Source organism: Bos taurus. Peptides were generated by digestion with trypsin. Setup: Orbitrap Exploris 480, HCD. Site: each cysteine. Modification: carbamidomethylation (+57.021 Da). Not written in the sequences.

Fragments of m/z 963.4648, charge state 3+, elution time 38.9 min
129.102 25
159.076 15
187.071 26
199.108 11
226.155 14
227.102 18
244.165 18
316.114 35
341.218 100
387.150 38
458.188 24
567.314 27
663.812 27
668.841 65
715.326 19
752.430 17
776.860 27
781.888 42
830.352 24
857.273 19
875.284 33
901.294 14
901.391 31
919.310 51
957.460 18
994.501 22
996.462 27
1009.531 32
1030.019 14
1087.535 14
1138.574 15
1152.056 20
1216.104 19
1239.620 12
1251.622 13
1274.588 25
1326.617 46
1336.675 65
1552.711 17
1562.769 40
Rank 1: DAEAAKEDAPKAEPEPTEGAEGKPEPPK
Certainty: 99%
Alternatives: n/a
Modified residues: none | Calculated monoisotopic mass: 2887.3723 Da | Error: +0.1 ppm | Explained intensity: 87% | Bond coverage: 17 of 27 | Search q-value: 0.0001 | Observed mass: 2887.373 Da | Stretches of unproven order: D1-A2, P10-E13, P14-E15, G19-E21, G22-K23, P24-E25, P27-K28
Identified fragments:
244.165 y2
341.218 y3
567.314 y5
752.430 y7
1009.531 y10
1138.574 y11
1239.620 y12
1336.675 y13
668.841 y13 2+
1562.769 y15
781.888 y15 2+
994.501 y19 2+
1030.019 y20 2+
1087.535 y21 2+
1152.056 y22 2+
1216.104 y23 2+
1251.622 y24 2+
187.071 b2
316.114 b3
387.150 b4
458.188 b5
715.326 b7
830.352 b8
901.391 b9
1326.617 b13
663.812 b13 2+
1552.711 b15
776.860 b15 2+
1274.588 b25 2+
129.102 y1-H2O
226.155 y2-H2O
159.076 a2
957.460 prec-H2O 3+
199.108 internal PT
227.102 internal EP